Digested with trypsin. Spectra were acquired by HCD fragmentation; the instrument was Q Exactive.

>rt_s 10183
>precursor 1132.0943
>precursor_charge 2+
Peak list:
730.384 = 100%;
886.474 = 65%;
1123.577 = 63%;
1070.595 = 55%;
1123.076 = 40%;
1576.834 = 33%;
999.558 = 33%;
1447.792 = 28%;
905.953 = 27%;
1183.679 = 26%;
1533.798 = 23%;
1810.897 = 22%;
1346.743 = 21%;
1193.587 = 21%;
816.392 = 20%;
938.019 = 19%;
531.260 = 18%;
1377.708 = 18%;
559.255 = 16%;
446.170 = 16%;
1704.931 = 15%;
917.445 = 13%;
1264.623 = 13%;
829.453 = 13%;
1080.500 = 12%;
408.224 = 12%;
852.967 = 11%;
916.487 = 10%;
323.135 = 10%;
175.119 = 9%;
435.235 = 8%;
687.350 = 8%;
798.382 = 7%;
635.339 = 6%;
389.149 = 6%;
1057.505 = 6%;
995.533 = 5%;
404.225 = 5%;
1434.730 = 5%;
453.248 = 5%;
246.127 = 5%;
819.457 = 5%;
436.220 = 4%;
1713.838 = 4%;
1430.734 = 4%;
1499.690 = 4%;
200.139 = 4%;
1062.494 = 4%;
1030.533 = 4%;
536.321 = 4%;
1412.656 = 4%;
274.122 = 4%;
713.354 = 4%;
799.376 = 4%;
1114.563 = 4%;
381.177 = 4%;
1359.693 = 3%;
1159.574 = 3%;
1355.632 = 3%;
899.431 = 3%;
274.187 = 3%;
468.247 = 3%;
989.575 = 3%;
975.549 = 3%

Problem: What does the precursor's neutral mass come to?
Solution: With 1.00728 as the proton mass, (m/z − 1.00728) × 2 = 2262.174 Da.

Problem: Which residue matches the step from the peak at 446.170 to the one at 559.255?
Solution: Spacing 113.085 -> leucine or isoleucine (L/I), residue mass 113.084.

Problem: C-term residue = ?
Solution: Arginine [R].

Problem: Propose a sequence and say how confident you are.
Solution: C[Carbamidomethyl]LN[Deamidated]GLKETYIALGVPTQSAAR
Certainty: confident
Close rivals: nothing close

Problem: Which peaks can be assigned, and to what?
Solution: y(1) 175.119, a(2) 246.127, b(2) 274.122, b(3) 389.149, y(4) 404.225, b(4) 446.170, a(5) 531.260, b(5) 559.255, b(6) 687.350, y(7)-NH3 713.354, y(7) 730.384, b(7)-H2O 798.382, b(7) 816.392, y(8) 829.453, y(16)²⁺ 852.967, y(9) 886.474, b(8)-H2O 899.431, b(8) 917.445, y(18)²⁺ 938.019, y(19)²⁺ 995.533, y(10) 999.558, b(9)-H2O 1062.494, y(11) 1070.595, b(9) 1080.500, parent-H2O²⁺ 1123.076, parent-NH3²⁺ 1123.577, y(12) 1183.679, b(10) 1193.587, b(11) 1264.623, y(13) 1346.743, b(12)-H2O 1359.693, b(12) 1377.708, b(13) 1434.730, y(14) 1447.792, b(14) 1533.798, y(15) 1576.834, y(16) 1704.931

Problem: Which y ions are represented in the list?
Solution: y1, y4, y7, y8, y9, y10, y11, y12, y13, y14, y15, y16, y18 and y19.

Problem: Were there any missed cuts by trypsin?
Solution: Missed cleavages: 1; C-terminal to K6.

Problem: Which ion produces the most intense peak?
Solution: The signal at m/z 730.384 corresponds to y(7), namely the last 7 residues (PTQSAAR), charge 1+.